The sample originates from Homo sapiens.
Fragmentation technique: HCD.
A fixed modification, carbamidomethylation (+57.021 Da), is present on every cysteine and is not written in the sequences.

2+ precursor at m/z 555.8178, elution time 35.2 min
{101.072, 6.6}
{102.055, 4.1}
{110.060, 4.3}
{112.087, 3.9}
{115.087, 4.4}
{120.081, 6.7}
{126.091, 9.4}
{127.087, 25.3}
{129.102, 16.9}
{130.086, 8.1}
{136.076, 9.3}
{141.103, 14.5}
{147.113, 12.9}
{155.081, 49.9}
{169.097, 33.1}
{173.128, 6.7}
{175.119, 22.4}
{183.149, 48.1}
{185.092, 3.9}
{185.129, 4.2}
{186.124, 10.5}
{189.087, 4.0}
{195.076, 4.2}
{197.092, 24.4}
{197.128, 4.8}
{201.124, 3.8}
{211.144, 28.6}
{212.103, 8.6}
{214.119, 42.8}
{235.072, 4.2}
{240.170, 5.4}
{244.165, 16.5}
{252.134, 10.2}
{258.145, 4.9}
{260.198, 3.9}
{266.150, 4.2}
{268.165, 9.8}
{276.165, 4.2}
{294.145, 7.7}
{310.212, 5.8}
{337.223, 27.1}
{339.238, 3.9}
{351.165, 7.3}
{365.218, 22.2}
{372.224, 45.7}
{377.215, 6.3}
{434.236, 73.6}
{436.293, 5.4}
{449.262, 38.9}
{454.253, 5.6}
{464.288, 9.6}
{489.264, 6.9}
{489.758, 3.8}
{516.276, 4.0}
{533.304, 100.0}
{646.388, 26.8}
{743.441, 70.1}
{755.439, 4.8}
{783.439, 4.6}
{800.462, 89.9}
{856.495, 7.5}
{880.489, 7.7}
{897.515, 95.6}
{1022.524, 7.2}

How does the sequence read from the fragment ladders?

The precursor is at m/z 555.8178, its charge is 2+, and its neutral mass is 1109.621 Da.

y series, reading in from the C-terminus, initial value water plus a proton (19.018):
y1 175.119: +156.101 = R
y2 276.165: +101.046 = T
y3 377.215: +101.050 = T
y4 434.236: +57.021 = G
y5 533.304: +99.068 = V
y6 646.388: +113.084 = L/I
y7 743.441: +97.053 = P
y8 800.462: +57.021 = G
y9 897.515: +97.053 = P
From the final y ion to the full peptide (MH+): 213.11 = possibly G + R, or N + V

What the steps support is <gap 213.11>PGPLVGTTR; they leave the rest open. L stands for leucine or isoleucine, which have the same mass.

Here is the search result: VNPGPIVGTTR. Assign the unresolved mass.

The gap of 213.11 is VN, calculated 213.111.
The peptide's calculated mass is 1109.619 Da.

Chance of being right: 99%
Peak labels:
m/z 175.119: y1
m/z 276.165: y2
m/z 377.215: y3
m/z 434.236: y4
m/z 533.304: y5
m/z 646.388: y6
m/z 743.441: y7
m/z 372.224: y7²⁺
m/z 800.462: y8
m/z 897.515: y9
m/z 449.262: y9²⁺
m/z 214.119: b2
m/z 516.276: y5-NH3
m/z 783.439: y8-NH3
m/z 880.489: y9-NH3
m/z 197.092: b2-NH3
m/z 294.145: b3-NH3
m/z 351.165: b4-NH3
m/z 186.124: a2
m/z 127.087: int(PG-CO)
m/z 155.081: int(PG)
m/z 183.149: int(PI-CO)
m/z 211.144: int(PI)
m/z 212.103: int(NP)
m/z 252.134: int(PGP)
m/z 258.145: int(VGT)
m/z 268.165: int(GPI)
m/z 310.212: int(PIV)
m/z 365.218: int(PGPI)
m/z 464.288: int(PGPIV)
m/z 112.087: imm. R-NH3